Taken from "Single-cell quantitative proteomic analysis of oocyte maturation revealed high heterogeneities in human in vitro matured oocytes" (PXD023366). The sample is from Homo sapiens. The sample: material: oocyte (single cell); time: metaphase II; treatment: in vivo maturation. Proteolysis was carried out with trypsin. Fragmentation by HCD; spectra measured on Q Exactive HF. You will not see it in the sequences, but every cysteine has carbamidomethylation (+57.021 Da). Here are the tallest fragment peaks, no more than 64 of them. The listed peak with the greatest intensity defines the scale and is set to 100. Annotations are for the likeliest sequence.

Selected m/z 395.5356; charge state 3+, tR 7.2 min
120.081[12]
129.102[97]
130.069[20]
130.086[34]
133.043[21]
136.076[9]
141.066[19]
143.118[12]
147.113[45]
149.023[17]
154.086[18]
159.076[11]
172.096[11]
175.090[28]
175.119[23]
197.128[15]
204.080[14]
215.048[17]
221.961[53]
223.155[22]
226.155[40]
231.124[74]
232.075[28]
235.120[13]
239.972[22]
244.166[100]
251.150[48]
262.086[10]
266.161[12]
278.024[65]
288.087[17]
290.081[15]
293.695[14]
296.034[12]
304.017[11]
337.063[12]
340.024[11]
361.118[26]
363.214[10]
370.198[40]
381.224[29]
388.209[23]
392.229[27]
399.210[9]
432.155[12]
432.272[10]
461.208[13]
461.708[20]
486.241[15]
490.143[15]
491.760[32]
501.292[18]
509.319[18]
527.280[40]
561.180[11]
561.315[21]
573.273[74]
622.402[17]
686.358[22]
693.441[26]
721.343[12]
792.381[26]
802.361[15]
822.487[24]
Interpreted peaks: {"147.113": "y1+", "244.166": "y2+", "381.224": "y3+", "509.319": "y4+", "622.402": "y5+", "693.441": "y6+", "822.487": "y7+", "491.760": "y8++", "527.280": "y9++", "129.102": "y1-H2O+", "130.086": "y1-NH3+", "226.155": "y2-H2O+", "363.214": "y3-H2O+", "175.090": "a2+", "361.118": "internal-ACE", "432.155": "internal-ACEA", "133.043": "imm C(cam)"}
Top candidate: MACEALKHPK, very high
Calculated mass: 1183.5842 Da; Mass error: +0.7 ppm; Matched intensity: 37%; Bond coverage: 9 of 9; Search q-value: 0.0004; Protein match: NACHT, LRR and PYD domains-containing protein 5 (NLRP5, P59047); Location: 856-865
Apparently also in the isolation window: HLHLISSHSR, 3+, precursor 396.22. Ions: y1+ 175.119, b2+ 251.150, b3+ 388.209, y3+ 399.210, y4+ 486.241, b4+ 501.292, y5+ 573.273, y6+ 686.358